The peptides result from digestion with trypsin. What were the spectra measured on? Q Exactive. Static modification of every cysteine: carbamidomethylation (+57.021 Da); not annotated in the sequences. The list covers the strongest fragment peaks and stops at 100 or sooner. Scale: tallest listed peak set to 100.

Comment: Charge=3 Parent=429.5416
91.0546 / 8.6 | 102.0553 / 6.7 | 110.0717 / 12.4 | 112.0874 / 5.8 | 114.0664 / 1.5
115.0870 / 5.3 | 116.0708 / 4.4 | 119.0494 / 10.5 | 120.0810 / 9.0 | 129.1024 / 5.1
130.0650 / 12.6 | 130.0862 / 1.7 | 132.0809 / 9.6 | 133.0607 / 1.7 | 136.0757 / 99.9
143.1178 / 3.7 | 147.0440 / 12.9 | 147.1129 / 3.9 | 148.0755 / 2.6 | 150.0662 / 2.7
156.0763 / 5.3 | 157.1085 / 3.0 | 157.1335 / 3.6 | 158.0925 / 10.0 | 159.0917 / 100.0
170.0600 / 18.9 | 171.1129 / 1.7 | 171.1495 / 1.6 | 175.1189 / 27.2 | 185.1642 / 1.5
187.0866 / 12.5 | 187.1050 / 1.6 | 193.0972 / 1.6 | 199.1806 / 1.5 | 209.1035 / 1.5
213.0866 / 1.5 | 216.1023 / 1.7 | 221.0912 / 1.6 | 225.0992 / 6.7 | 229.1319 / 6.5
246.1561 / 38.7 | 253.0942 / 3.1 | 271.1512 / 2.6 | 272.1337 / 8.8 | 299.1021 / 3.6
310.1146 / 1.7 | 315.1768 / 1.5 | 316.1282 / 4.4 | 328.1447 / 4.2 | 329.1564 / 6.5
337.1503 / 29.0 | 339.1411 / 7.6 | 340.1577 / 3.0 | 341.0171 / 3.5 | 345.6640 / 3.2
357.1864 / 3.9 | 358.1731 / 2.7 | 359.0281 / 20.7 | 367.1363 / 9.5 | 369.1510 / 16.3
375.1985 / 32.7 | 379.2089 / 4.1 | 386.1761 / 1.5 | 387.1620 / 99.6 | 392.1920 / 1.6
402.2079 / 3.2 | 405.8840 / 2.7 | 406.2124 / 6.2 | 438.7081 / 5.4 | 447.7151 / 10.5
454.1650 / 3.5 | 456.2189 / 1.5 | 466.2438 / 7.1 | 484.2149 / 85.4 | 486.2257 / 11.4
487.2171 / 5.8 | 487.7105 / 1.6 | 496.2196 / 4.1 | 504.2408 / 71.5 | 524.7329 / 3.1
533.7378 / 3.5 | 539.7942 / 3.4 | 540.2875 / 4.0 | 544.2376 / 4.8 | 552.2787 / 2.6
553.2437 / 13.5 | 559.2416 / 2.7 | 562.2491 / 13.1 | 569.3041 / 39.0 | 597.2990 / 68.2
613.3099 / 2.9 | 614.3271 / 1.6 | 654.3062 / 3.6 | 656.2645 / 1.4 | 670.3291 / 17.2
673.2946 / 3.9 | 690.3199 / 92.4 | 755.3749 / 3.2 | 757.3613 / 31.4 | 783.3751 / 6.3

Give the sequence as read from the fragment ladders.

Neutral mass 1285.603 Da (precursor m/z 429.5416, 3+).

Take water plus a proton (19.018) as the start and read the y series from the C-terminus:
y1 175.1189: +156.1011 = R
y2 246.1561: +71.0372 = A
y3 375.1985: +129.0424 = E
y4 504.2408: +129.0423 = E
y5 690.3199: +186.0791 = W
Last y -> MH+ (whole peptide): 596.29 = a gap (residues unknown)

b ladder, read from the N-terminal end, beginning with a proton (1.007):
b2 272.1337: +271.1264 = tentatively D + R, order unknown
b3 387.1620: +115.0283 = D
b4 484.2149: +97.0529 = P
b5 597.2990: +113.0841 = L/I
b6 783.3751: +186.0761 = W

These singly charged ions give only part of the sequence: {271.1264}DPLWEEAR. Leu and Ile weigh the same, so both are written L.

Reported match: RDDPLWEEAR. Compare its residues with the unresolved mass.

271.1264 Da is RD, whose residues add up to 271.128.
Whole peptide: calculated 1285.605 Da, measured 1285.603.

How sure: almost certain
Annotated peaks: immonium E 102.0553 | immonium R-NH3 112.0874 | y1-H2O 157.1085 | y1-NH3 158.0925 | immonium W 159.0917 | y1 175.1189 | internal DP 213.0866 | y2-NH3 229.1319 | y2 246.1561 | b2 272.1337 | internal WE 316.1282 | y5-NH3(2+) 337.1503 | y5(2+) 345.6640 | y3-H2O 357.1864 | y3-NH3 358.1731 | b3-H2O 369.1510 | y3 375.1985 | b3 387.1620 | b6(2+) 392.1920 | y6(2+) 402.2079 | a4 456.2189 | b4 484.2149 | y4-H2O 486.2257 | y4-NH3 487.2171 | y4 504.2408 | a5 569.3041 | b5 597.2990 | y5-NH3 673.2946 | y5 690.3199 | b6 783.3751